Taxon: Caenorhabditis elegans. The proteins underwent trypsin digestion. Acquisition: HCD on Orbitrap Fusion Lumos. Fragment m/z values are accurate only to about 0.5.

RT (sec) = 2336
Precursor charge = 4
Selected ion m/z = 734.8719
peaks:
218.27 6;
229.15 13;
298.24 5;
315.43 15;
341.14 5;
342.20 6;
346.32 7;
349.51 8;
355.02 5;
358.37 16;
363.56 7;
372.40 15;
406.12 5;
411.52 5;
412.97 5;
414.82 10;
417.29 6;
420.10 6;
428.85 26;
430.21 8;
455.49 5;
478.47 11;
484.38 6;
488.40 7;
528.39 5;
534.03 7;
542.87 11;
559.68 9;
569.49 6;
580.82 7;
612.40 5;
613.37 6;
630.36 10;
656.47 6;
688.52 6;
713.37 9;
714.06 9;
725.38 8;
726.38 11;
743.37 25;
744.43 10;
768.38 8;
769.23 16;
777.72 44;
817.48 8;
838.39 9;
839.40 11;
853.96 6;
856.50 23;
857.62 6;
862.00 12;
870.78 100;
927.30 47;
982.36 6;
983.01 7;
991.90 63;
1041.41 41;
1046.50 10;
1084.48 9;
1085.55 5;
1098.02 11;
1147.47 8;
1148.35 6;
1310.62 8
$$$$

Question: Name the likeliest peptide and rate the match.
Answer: QSKGNDLLVEIWQDYTTQEEAAAKAK
Reliability: 99%
Next best: none in contention

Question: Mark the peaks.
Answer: 870.78: y15^2, 991.90: y17^2, 927.30: y16^2, 777.72: y14^2, 1041.41: y18^2, 428.85: b8^2, 743.37: b7, 856.50: b8, 372.40: b7^2, 839.40: b8-NH3, 478.47: b9^2, 542.87: b10^2, 1098.02: y19^2, 726.38: b7-NH3 or y19-H2O^3, 1046.50: y10, 744.43: b7 isotope, 630.36: b6, 838.39: b8-H2O, 713.37: y13^2, 1084.48: b10, 1310.62: y12, 1147.47: y11, 725.38: b7-H2O, 768.38: y14-H2O^2, 817.48: y8, 488.40: y5, 346.32: y3, 580.82: y15^3, 688.52: y7, 417.29: y4, 613.37: b6-NH3, 857.62: b8 isotope, 1148.35: y11 isotope, 218.27: y2, 1085.55: b10 isotope

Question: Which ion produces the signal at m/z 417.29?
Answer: It is y4 at m/z 417.29: the last 4 residues (AKAK), charge 1+.

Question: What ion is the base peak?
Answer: m/z 870.78 is due to y15^2, that is, the last 15 residues (WQDYTTQEEAAAKAK), charge 2+.